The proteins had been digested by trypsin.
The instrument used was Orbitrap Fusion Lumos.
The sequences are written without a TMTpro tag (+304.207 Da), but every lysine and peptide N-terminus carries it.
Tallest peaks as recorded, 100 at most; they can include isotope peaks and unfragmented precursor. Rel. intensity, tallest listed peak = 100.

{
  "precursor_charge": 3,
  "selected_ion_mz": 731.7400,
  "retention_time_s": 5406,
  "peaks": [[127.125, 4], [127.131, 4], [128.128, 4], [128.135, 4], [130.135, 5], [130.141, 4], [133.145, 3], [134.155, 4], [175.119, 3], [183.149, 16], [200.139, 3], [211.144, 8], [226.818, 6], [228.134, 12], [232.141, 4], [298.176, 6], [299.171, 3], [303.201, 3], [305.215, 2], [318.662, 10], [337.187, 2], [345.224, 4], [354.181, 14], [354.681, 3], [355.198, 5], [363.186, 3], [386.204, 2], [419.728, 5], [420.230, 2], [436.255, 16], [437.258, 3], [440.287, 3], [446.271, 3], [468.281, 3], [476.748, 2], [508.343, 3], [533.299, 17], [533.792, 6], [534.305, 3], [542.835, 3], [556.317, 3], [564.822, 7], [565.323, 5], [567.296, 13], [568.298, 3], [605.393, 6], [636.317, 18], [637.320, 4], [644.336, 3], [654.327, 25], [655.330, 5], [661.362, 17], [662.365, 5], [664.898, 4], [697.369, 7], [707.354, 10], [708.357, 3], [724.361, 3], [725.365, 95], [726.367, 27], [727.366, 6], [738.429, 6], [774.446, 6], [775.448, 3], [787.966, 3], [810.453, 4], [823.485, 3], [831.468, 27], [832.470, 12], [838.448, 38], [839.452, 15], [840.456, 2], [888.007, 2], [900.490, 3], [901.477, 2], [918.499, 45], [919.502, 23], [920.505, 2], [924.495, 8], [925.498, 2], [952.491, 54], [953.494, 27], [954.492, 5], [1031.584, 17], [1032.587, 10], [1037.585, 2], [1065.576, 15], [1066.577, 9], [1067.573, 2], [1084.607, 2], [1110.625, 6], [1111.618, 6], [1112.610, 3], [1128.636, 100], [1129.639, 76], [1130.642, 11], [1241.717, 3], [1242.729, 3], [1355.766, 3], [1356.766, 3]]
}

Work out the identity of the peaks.
175.119,y1
232.141,y2
345.224,y3
446.271,y4
533.299,y5
661.362,y6
774.446,y7
831.468,y8
918.499,y9
1031.584,y10
1128.636,y11
564.822,y11++
1241.717,y12
1355.766,y13
436.255,b1
567.296,b2
654.327,b3
725.365,b4
838.448,b5
952.491,b6
1065.576,b7
644.336,y6-NH3
900.490,y9-H2O
901.477,y9-NH3
1110.625,y11-H2O
1111.618,y11-NH3
636.317,b3-H2O
707.354,b4-H2O
697.369,a4
810.453,a5
924.495,a6
1037.585,a7
183.149,int LP-CO
200.139,int LN-CO
211.144,int LP
228.134,int LN
298.176,int PLS
299.171,int ALN
355.198,int PLSG
386.204,int SALN
468.281,int PLSGI
305.215,whole tag
127.125,reporter ion
127.131,reporter ion
128.128,reporter ion
128.135,reporter ion
130.135,reporter ion
130.141,reporter ion
133.145,reporter ion
134.155,reporter ion
437.258,b1 13C
534.305,y5 13C
565.323,y11++ 13C
568.298,b2 13C
637.320,b3-H2O 13C
655.330,b3 13C
662.365,y6 13C
708.357,b4-H2O 13C
726.367,b4 13C
727.366,b4 13C2
775.448,y7 13C
832.470,y8 13C
839.452,b5 13C
840.456,b5 13C2
919.502,y9 13C
920.505,y9 13C2
925.498,a6 13C
953.494,b6 13C
954.492,b6 13C2
1032.587,y10 13C
1066.577,b7 13C
1067.573,b7 13C2
1129.639,y11 13C
1130.642,y11 13C2
1242.729,y12 13C
1356.766,y13 13C

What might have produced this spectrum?
MMSALNLPLSGIQSTLGR
Chance of being right: 0.99

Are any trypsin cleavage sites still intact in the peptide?
None.

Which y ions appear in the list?
y1, y2, y3, y4, y5, y6, y7, y8, y9, y10, y11, y12 and y13.

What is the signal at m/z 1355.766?
Peak m/z 1355.766 -> y13: the last 13 residues (NLPLSGIQSTLGR), charge 1+.